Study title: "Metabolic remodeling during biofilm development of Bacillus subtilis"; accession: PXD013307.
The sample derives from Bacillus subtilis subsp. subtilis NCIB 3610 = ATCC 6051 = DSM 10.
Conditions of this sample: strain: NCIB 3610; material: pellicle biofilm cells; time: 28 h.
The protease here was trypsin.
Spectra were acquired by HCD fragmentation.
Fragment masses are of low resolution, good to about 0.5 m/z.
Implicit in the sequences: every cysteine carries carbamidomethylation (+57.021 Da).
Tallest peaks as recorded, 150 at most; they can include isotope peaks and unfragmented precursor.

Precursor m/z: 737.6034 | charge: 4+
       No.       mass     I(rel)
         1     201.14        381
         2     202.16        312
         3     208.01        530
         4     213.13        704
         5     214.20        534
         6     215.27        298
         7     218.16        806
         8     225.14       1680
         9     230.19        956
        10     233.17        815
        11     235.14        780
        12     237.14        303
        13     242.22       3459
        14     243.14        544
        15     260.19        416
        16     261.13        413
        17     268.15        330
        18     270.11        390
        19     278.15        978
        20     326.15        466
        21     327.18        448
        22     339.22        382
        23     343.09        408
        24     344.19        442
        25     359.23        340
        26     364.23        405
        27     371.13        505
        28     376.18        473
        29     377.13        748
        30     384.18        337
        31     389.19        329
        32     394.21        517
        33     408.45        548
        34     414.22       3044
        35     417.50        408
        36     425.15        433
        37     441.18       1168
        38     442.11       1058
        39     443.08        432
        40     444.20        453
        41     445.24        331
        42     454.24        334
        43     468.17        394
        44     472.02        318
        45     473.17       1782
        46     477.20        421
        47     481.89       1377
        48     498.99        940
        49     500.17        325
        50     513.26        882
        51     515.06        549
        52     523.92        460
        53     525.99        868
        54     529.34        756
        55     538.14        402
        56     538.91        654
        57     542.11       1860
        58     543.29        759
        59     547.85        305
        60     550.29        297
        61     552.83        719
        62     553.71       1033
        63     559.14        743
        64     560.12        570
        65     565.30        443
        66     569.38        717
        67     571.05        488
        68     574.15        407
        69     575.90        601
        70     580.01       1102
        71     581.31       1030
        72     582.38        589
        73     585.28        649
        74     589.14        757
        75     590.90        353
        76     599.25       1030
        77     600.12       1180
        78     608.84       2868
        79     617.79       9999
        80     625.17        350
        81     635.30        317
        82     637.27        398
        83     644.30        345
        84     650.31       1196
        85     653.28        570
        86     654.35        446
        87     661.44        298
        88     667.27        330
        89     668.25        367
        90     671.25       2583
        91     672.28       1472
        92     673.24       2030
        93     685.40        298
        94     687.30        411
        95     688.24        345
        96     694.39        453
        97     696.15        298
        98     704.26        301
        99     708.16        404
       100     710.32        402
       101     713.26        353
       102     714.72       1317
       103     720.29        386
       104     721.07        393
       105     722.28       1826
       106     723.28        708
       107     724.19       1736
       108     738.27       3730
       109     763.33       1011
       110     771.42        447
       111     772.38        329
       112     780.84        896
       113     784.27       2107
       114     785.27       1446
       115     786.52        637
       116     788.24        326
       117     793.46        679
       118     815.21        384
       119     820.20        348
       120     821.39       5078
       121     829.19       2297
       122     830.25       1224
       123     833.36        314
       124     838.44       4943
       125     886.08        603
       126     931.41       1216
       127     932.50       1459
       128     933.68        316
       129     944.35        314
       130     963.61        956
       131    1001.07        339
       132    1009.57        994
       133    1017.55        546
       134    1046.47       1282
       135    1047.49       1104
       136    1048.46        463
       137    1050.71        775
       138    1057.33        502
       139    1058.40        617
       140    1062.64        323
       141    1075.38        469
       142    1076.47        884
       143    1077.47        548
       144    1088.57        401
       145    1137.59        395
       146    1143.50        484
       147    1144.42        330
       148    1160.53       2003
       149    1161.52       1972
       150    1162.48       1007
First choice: EMKPLPHEITGPDNDLNDFIETYMK
P(correct): 99%
Mods: none; Monoisotopic mass: 2946.3779 Da; Backbone bonds with an ion: 15 of 24; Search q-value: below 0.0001; Organism: Bacillus subtilis; Precursor neutral mass: 2946.384 Da; Order not fixed by the main ion series: E1-K3, P6-H7, I9-G11, P12-N14, D15-L16, M24-K25
Peaks accounted for: 278.15 -> y2, 389.19 -> b3, 441.18 -> y3, 481.89 -> b8 2+, 542.11 -> y4, 543.29 -> y4 isotope, 581.31 -> b5-H2O, 599.25 -> b5, 617.79 -> b11 2+, 653.28 -> y5-H2O, 671.25 -> y5, 672.28 -> y5 isotope, 673.24 -> b18 3+, 722.28 -> b19 3+, 780.84 -> b14 2+, 784.27 -> y6, 821.39 -> y21 3+, 833.36 -> b7, 931.41 -> y7, 1046.47 -> y8, 1160.53 -> y9